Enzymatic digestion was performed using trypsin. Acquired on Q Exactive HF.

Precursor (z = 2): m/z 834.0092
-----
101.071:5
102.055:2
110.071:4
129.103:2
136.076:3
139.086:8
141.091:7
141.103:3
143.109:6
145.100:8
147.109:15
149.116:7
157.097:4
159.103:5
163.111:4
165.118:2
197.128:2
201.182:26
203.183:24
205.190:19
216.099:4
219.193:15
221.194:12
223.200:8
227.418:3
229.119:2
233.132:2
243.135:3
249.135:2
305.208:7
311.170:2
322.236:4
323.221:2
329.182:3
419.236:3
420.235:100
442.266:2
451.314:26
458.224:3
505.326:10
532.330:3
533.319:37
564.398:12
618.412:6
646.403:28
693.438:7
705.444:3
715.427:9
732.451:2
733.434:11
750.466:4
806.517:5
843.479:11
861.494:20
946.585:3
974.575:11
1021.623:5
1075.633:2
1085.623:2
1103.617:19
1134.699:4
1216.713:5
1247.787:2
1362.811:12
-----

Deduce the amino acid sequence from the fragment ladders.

For precursor m/z 834.0092 and charge 2+: neutral mass 1666.004 Da.

y ladder as read from the C-terminus, with water plus a proton (19.018) as the base:
y1 451.314: +432.296 = K(+304.21)
y2 564.398: +113.084 = L/I
y3 693.438: +129.040 = E
y4 806.517: +113.079 = L/I
y6 1021.623: +215.106 = a gap consistent with N + T, or Q + S
y7 1134.699: +113.076 = L/I
y8 1247.787: +113.088 = L/I
Last y ion to whole peptide (MH+): 419.22 = D with the terminal +304.21

Stepping through the b ions from the N-terminus, beginning from a proton (1.007):
b1 420.235: +419.228 = D with the terminal +304.21
b2 533.319: +113.084 = L/I
b3 646.403: +113.084 = L/I
b4 733.434: +87.031 = S
b5 861.494: +128.060 = Q
b6 974.575: +113.081 = L/I
b7 1103.617: +129.042 = E
b8 1216.713: +113.096 = L/I
From the last b ion to the whole peptide (MH+, less water): 432.29 = K(+304.21)

Matched peptide: [+304.2054]-DILSQLEIK[+304.2054]. Calculated mass: 1666.013 Da. Note that the steps do not separate L from I.

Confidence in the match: 99%
Matched peaks: 101.071 = immonium Q, 102.055 = immonium E, 243.135 = internal LE, 305.208 = intact tag, 311.170 = internal LSQ-H2O, 329.182 = internal LSQ, 420.235 = b_1, 442.266 = internal ILSQ, 451.314 = y_1, 458.224 = internal SQLE, 505.326 = a_2, 533.319 = b_2, 564.398 = y_2, 618.412 = a_3, 646.403 = b_3, 693.438 = y_3, 705.444 = a_4, 715.427 = b_4-H2O, 733.434 = b_4, 806.517 = y_4, 843.479 = b_5-H2O, 861.494 = b_5, 946.585 = a_6, 974.575 = b_6, 1021.623 = y_6, 1085.623 = b_7-H2O, 1103.617 = b_7, 1134.699 = y_7, 1216.713 = b_8, 1247.787 = y_8